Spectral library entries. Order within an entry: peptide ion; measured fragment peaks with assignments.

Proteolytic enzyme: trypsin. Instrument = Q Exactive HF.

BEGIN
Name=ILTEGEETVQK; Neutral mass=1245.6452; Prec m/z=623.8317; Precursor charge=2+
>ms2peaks
120.08;1174 129.07;603 129.10;7656 [y1-H2O]
130.09;1296 [y1-NH3] 136.06;686 136.08;10000
136.09;668 147.11;1968 [y1] 156.08;652
159.08;974 167.08;990 173.13;983
175.12;1846 185.09;751 187.07;1140
187.14;2742 199.18;8862 [a2] 201.12;828
203.10;2625 212.10;1079 213.09;938
215.14;1913 218.15;754 223.11;1432
225.10;1608 227.17;3171 [b2] 231.10;659
239.15;701 240.13;1060 244.16;742
257.16;1844 [y2-H2O] 257.19;806 258.14;2585 [y2-NH3]
270.11;630 273.12;836 275.17;2773 [y2]
275.21;1582 301.11;940 310.21;649 [b3-H2O]
374.24;1663 [y3] 388.29;610 399.15;963
410.18;1339 417.16;1019 [int(TEGE)] 445.16;610
451.95;618 453.22;613 475.29;1329 [y4]
481.22;1602 498.22;1045 516.23;655
573.37;728 604.33;1345 [y5] 629.24;764
649.27;657 667.28;1764 688.40;920
728.31;1128 789.45;1160 790.40;3110 [y7]
919.44;1094 [y8] 961.45;954 1020.48;2527 [y9]
1030.45;773
END
Confidence in the match: near certain

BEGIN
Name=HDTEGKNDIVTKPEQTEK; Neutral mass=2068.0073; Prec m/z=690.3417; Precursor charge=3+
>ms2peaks
120.08;459 129.10;10000 [y1-H2O] 130.09;1354 [y1-NH3]
136.06;953 136.08;900 147.11;1567 [y1]
152.06;1969 155.08;579 156.08;1154
173.13;701 175.12;980 181.11;621
186.12;693 199.11;472 200.14;651
201.12;800 203.10;515 217.39;730
226.12;668 227.10;1018 229.15;1234
230.15;1075 235.12;1288 244.16;661
246.18;583 253.09;3997 [b2] 253.13;2214
258.14;804 [y2-H2O] 263.07;1864 312.05;640
334.11;2147 343.16;701 [int(NDI)] 347.23;586
355.16;1278 [int(PEQ)] 377.20;599 [y3] 398.20;481
427.18;1432 445.19;623 449.19;1078 [b8^2+]
460.31;625 462.20;542 477.21;512
483.19;639 [b4] 487.25;512 [y4-H2O] 491.73;640
505.26;660 [y4] 526.25;612 540.21;653 [b5]
541.27;456 543.32;672 557.23;795
585.26;624 [int(PEQTE)] 626.35;620 645.28;768
668.30;964 [b6] 713.34;521 [y6-H2O] 714.34;485 [y6-NH3]
731.36;5835 [y6] 814.40;531 859.45;1298 [y7]
897.37;931 [b8] 960.50;1537 [y8] 1059.56;1268 [y9]
1109.52;525 [b10]
END
Confidence in the match: near certain

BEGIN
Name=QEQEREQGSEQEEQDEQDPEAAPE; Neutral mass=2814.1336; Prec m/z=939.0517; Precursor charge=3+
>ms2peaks
129.07;181 129.10;213 141.10;225 [int(AP-CO)]
148.06;283 [y1] 169.10;229 [int(AP)] 175.12;143
185.09;114 [int(DP-CO)] 195.08;147 199.11;641
201.09;124 [int(EA)] 212.10;121 213.09;307 [int(DP)]
227.07;141 227.10;1688 [y2-H2O] 240.10;540 [b2-H2O]
241.08;332 [b2-NH3] 244.09;462 [int(QD)] 245.11;10000 [y2]
258.11;465 [b2] 298.14;1687 [y3-H2O] 298.18;108
316.15;667 [y3] 324.12;164 [int(DPE-H2O)] 327.13;109
338.10;138 342.13;338 [int(DPE)] 355.12;469 [int(EQD-H2O)]
356.11;184 369.14;185 [b3-NH3] 369.18;322
373.13;357 [int(EQD)] 413.17;228 [int(DPEA)] 467.15;107
484.17;174 488.16;198 [int(DEQD)] 501.19;106 [int(QDEQ)]
598.21;189 599.20;130 612.24;117
616.22;152 654.28;129 [b5-NH3] 671.31;120 [b5]
721.31;154 737.39;130 800.35;213 [b6]
911.38;336 [b7-NH3] 928.41;394 [b7] 944.41;133
968.40;199 [b8-NH3] 985.43;154 [b8] 1055.43;181 [b9-NH3]
1072.46;151 [b9] 1184.46;192 1185.49;193
1201.52;291 1202.50;193 1312.54;172 [b11-NH3]
1329.56;231 [b11] 1441.56;190 [b12-NH3] 1458.59;240
1570.62;155 [b13-NH3] 1587.64;216 [b13] 1814.73;111
1830.73;151 [b15]
END
Confidence in the match: near certain

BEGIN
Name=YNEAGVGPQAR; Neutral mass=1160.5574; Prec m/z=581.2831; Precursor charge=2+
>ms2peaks
120.08;1160 129.07;732 129.10;10000
130.09;869 136.08;8828 [immonium Y] 141.10;504
147.11;710 155.08;685 156.08;735
158.09;885 [y1-NH3] 173.09;856 173.13;535
175.12;3652 [y1] 181.06;685 187.07;631
187.11;680 191.08;508 201.09;560
216.10;641 216.14;696 217.03;559
221.13;1997 226.08;961 226.12;1376
233.09;2300 240.13;734 244.09;1444
244.17;515 249.10;506 249.12;812
250.12;672 [a2] 252.10;696 255.14;526
261.09;1467 [b2-NH3] 272.17;574 277.12;2610
278.11;2406 [b2] 283.14;564 [int(GPQ)] 294.14;978
298.10;521 306.14;620 307.13;1571
312.16;958 324.16;572 390.13;884 [b3-NH3]
431.24;660 433.17;534 471.27;1152 [y4]
498.23;5229 510.24;687 511.26;1213 [y5-NH3]
528.30;3428 529.29;821 546.26;504
569.38;523 584.31;1083 627.36;845 [y6]
643.32;903 684.38;4614 [y7] 740.37;726
754.42;544 755.42;3608 [y8] 884.46;2539 [y9]
998.49;508
END
Confidence in the match: near certain

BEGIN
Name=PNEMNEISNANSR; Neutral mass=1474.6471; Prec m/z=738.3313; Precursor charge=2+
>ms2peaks
120.08;7861 129.10;10000 130.09;917
136.06;1044 136.08;1531 138.05;869
139.09;1136 141.10;1069 147.11;1445
155.08;1085 156.08;1705 159.11;7358
167.08;2327 169.10;960 173.09;922
173.13;1730 [int(IS-CO)] 175.12;3845 [y1] 184.11;1765 [a2]
187.11;3030 201.12;1359 [int(IS)] 212.10;8555 [b2]
217.08;1072 219.11;848 225.10;1068
226.08;1233 [int(NE-H2O)] 226.12;956 226.15;845
239.11;1433 241.08;1578 244.09;2153 [int(NE)]
257.12;1962 258.11;1140 262.15;811 [y2]
292.14;1031 313.15;875 [a3] 315.17;1282 [int(ISN)]
324.12;1039 [b3-NH3] 341.15;6514 [b3] 354.14;1010
359.17;1136 [y3-NH3] 375.13;1184 [int(NEM)] 379.16;1459
386.18;812 387.17;1162 447.23;1154 [y4]
540.35;2238 561.27;1348 [y5] 571.26;826
648.31;5400 [y6] 715.28;980 [b6] 721.32;1043
752.35;912 761.39;5352 [y7] 884.39;1080
890.44;3301 [y8] 916.39;824 987.45;1323 [y9-NH3]
1004.48;3926 [y9] 1035.45;840 1047.50;895
1135.51;2646 [y10] 1140.48;886 1264.54;1719 [y11]
1378.59;1848 [y12]
END
Confidence in the match: near certain